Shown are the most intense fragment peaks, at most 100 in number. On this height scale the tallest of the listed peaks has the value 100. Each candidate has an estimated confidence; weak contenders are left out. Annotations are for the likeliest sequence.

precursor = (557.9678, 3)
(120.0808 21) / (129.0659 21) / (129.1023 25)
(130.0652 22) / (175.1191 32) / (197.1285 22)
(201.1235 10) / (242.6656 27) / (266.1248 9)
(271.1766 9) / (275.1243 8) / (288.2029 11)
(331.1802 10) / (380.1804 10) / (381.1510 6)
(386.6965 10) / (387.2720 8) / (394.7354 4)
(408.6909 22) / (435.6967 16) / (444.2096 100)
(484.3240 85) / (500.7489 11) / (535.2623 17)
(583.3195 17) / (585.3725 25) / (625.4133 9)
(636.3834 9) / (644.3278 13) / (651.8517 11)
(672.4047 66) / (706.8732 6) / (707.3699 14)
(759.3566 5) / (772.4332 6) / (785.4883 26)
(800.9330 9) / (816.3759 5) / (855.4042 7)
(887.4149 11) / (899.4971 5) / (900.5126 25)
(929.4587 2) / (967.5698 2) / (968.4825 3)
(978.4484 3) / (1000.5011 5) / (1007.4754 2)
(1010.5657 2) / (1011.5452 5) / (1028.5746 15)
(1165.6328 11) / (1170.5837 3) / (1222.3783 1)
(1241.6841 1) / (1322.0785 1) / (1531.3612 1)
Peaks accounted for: 175.1191 y1; 288.2029 y2; 387.2720 y3; 484.3240 y4; 242.6656 y4 2+; 585.3725 y5; 672.4047 y6; 785.4883 y7; 900.5126 y8; 1028.5746 y9; 1165.6328 y10; 583.3195 y10 2+; 651.8517 y11 2+; 800.9330 y14 2+; 129.0659 b2; 644.3278 b6; 386.6965 b7 2+; 887.4149 b8; 444.2096 b8 2+; 1000.5011 b9; 500.7489 b9 2+; 271.1766 y2-NH3; 1010.5657 y9-H2O; 1011.5452 y9-NH3; 706.8732 y12-H2O 2+; 707.3699 y12-NH3 2+; 435.6967 b8-NH3 2+; 535.2623 b10-H2O 2+; 197.1285 int. PV; 201.1235 int. LS; 266.1248 int. QH; 275.1243 int. HH; 381.1510 int. HQD
Peptide matches:
1. AGLQHHQDLSTPVLR, confident
Modified residues: none; Elemental formula: C72H118N24O22; Calculated monoisotopic mass: 1670.8853 Da; Error: -2.2 ppm; Share of listed intensity explained: 79%; Backbone bonds with an ion: 13 of 14; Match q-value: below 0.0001; From protein: DNA-directed DNA/RNA polymerase mu (POLM, Q9NP87); Organism: Homo sapiens; Measured neutral mass: 1670.882 Da; Stretches of unproven order: L3-Q4

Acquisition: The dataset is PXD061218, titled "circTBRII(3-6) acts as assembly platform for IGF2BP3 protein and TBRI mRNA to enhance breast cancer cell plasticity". Species sampled: Homo sapiens. Digestion protease: trypsin. Spectra from Orbitrap Exploris 480, fragmentation method HCD.